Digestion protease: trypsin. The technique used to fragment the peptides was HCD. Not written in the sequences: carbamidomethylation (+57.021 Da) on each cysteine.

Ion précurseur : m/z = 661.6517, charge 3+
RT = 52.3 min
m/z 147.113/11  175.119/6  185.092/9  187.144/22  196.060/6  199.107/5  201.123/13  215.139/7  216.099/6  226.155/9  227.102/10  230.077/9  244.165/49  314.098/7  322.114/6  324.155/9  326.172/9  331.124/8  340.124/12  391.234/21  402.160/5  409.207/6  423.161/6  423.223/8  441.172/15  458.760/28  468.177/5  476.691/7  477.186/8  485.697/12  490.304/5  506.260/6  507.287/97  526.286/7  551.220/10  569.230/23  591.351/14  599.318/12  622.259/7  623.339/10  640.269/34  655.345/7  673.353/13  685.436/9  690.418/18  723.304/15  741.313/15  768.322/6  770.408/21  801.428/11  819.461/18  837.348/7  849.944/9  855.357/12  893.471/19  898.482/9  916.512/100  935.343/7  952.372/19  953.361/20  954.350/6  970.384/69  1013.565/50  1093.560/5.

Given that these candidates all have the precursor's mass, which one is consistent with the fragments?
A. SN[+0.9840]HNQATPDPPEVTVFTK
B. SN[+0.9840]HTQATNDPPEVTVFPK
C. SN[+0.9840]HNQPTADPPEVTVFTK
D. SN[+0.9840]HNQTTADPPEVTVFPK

Candidate B, SN[+0.9840]HTQATNDPPEVTVFPK.

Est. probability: 0.99
Interpreted peaks: 147.113 is y1 | 199.107 is internal PE-CO | 201.123 is internal VT | 216.099 is internal TN | 226.155 is y2-H2O | 227.102 is internal PE | 230.077 is internal ND | 244.165 is y2 | 322.114 is b3-H2O | 324.155 is internal PPE | 326.172 is internal PEV | 331.124 is internal TND | 340.124 is b3 | 391.234 is y3 | 402.160 is internal ATND | 423.161 is b4-H2O | 423.223 is internal PPEV | 441.172 is b4 | 458.760 is y8++ | 476.691 is b9-H2O++ | 477.186 is b9-NH3++ | 485.697 is b9++ | 490.304 is y4 | 507.287 is y9++ | 526.286 is internal PEVTV | 551.220 is b5-H2O | 569.230 is b5 | 591.351 is y5 | 622.259 is b6-H2O | 623.339 is internal PPEVTV | 640.269 is b6 | 673.353 is internal PEVTVF | 690.418 is y6 | 723.304 is b7-H2O | 741.313 is b7 | 819.461 is y7 | 837.348 is b8-H2O | 855.357 is b8 | 916.512 is y8 | 952.372 is b9-H2O | 953.361 is b9-NH3 | 970.384 is b9 | 1013.565 is y9